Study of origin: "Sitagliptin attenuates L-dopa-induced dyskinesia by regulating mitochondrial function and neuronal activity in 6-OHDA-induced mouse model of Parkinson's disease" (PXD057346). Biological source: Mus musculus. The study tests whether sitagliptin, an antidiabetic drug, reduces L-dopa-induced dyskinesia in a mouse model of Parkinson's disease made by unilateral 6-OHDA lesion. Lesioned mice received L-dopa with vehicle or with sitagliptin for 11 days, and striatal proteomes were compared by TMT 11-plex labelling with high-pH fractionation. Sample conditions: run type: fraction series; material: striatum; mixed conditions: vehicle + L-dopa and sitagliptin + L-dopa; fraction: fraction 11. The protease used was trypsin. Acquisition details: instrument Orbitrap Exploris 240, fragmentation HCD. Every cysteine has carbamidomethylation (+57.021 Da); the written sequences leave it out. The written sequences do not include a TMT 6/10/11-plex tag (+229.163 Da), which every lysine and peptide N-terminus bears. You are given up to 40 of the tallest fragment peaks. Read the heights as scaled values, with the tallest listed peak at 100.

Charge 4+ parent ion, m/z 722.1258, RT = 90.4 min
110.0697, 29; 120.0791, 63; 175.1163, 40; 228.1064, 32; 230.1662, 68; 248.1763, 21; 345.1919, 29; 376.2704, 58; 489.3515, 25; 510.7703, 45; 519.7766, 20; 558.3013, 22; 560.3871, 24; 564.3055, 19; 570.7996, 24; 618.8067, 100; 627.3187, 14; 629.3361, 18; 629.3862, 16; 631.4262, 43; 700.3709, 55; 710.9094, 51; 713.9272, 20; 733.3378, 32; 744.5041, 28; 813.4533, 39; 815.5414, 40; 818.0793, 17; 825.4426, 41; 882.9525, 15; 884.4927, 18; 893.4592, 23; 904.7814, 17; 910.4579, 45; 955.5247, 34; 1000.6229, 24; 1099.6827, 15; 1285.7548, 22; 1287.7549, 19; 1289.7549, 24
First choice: IFRQMDTN[Deamidated]NDGKLSLEEFIR
Conf.: fairly confident
Formula: C121[13C]8H207N31[15N]2O39S
Theoretical neutral mass: 2884.5159 Da
Error: -14.5 ppm
Intensity explained: 41%
Bond coverage: 8 of 19
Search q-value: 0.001
Species: Mus musculus
Order not fixed by the main ion series: I1-D6, N9-D10, G11-K12, S14-E16, E17-I19
Annotation: b8++ (618.8067), tag ion (230.1662), imm. F (120.0791), y10++ (710.9094), b6++ (510.7703), y12++ (825.4426), y1 (175.1163), b10++ (733.3378), y7 (893.4592), y4 (564.3055), b3-NH3 (629.3862), y13++ (882.9525), b12+++ (627.3187)